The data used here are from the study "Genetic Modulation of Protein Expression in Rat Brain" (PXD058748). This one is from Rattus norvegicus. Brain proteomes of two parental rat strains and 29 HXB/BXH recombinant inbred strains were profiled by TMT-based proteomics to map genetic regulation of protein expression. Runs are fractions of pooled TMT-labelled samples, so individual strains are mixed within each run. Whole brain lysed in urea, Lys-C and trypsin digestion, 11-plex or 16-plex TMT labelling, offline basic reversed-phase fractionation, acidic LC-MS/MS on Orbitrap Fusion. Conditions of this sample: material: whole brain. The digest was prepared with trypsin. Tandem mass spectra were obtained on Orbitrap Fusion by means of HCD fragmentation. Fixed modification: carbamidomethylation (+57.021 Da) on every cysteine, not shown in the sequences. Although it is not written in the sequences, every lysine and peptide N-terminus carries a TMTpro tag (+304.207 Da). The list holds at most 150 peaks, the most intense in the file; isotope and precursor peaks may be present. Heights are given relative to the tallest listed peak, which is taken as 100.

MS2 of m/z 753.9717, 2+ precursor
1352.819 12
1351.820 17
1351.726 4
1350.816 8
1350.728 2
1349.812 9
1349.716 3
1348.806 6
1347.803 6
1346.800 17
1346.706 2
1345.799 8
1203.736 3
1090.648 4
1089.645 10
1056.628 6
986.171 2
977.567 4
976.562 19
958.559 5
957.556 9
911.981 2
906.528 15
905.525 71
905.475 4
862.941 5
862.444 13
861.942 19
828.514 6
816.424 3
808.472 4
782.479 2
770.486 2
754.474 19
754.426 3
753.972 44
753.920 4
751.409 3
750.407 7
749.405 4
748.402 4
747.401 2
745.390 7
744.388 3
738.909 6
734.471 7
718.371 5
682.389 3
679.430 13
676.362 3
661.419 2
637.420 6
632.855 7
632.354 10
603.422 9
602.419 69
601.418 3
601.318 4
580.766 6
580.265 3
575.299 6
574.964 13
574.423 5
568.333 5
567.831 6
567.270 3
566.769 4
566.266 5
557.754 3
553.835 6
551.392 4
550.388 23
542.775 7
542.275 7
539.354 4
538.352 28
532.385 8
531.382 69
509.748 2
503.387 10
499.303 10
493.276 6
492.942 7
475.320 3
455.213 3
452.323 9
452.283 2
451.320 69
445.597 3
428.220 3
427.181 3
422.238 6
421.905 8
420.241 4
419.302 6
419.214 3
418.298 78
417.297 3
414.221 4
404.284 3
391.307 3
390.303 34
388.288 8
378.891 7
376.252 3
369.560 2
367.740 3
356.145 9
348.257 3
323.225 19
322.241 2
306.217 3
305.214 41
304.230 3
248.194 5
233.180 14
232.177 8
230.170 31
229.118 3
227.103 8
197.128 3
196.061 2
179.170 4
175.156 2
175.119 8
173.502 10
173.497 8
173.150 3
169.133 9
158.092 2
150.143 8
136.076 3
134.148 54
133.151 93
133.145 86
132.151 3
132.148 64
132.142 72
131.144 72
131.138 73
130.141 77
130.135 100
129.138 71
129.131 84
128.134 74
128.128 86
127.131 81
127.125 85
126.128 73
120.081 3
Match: LLAPEEVK (confidence 99%)
Mods: only the fixed ones; Elemental formula: C57[13C]14H121N11[15N]4O19; Calculated mass: 1505.9314 Da; Error: -1.7 ppm; Explained intensity: 77%; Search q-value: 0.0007; Source protein: Potassium channel tetramerization domain containing 16 (Kctd16, A0ABK0M5I7); Protein positions: 121-128; Protein's organism: Rattus norvegicus; Neutral mass: 1505.929 Da; Order not shown by the fragments: none
Fragment ions:
y1	451.32
y2	550.39
y3	679.43
y4	808.47
y5	905.53
y6	976.56
y7	1089.65
b1	418.30
b2	531.38
b3	602.42
b5	828.51
b6	957.56
b7	1056.63
y3-H2O	661.42
a1	390.30
a2	503.39
a3	574.42
prec++	753.97
int PE	227.10
int EV	229.12
int PEE	356.15
int APEE	427.18
int PEEV	455.21
intact tag	305.21
reporter ion	126.13
reporter ion	127.13
reporter ion	127.13
reporter ion	128.13
reporter ion	128.13
reporter ion	129.13
reporter ion	129.14
reporter ion	130.14
reporter ion	130.14
reporter ion	131.14
reporter ion	131.14
reporter ion	132.14
reporter ion	132.15
reporter ion	132.15
reporter ion	133.15
reporter ion	133.15
reporter ion	134.15
intact tag iso1	306.22
a1 iso1	391.31
b1 iso1	419.30
y1 iso1	452.32
b2 iso1	532.39
y2 iso1	551.39
b3 iso1	603.42
prec++ iso1	754.47
y5 iso1	906.53
b6 iso1	958.56
y6 iso1	977.57
y7 iso1	1090.65